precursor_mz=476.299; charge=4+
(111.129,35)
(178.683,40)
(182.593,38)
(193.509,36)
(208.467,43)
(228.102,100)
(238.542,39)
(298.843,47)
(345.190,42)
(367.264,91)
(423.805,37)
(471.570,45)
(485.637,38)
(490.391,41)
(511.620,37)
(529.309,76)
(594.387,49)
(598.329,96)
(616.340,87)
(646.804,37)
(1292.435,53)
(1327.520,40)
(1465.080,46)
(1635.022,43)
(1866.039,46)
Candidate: (tmt)-DLASVNNLLK(tmt)K(tmt)
Certainty: 99%
Runners-up: none
Modified residues: a TMT 6/10/11-plex tag on the N-terminus, a TMT 6/10/11-plex tag on K10 and a TMT 6/10/11-plex tag on K11 | Elemental formula: C77[13C]12H155N18[15N]3O23 | Theoretical neutral mass: 1901.1918 Da | Share of listed intensity explained: 37% | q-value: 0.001 | From protein: Spectrin alpha chain, non-erythrocytic 1 (Sptan1, P16546) | Residues: 1689-1699 | Protein's organism: Mus musculus | Observed mass: 1901.167 Da | Residues the ladder does not order: L2-A3, N6-L8
Fragment assignments: 367.264 (y2++); 423.805 (y3++); 594.387 (y6++); 345.190 (b1+); 529.309 (b3+); 616.340 (b4+); 598.329 (b4-H2O+)

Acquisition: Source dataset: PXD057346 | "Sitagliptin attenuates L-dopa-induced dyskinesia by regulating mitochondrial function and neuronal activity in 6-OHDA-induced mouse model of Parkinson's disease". The sample material stems from Mus musculus. Sample conditions: run type: fraction series; material: striatum; mixed conditions: vehicle + L-dopa and sitagliptin + L-dopa; fraction: fraction 03. Digestion protease: trypsin. Note that the data were acquired on Orbitrap Exploris 240 with HCD fragmentation.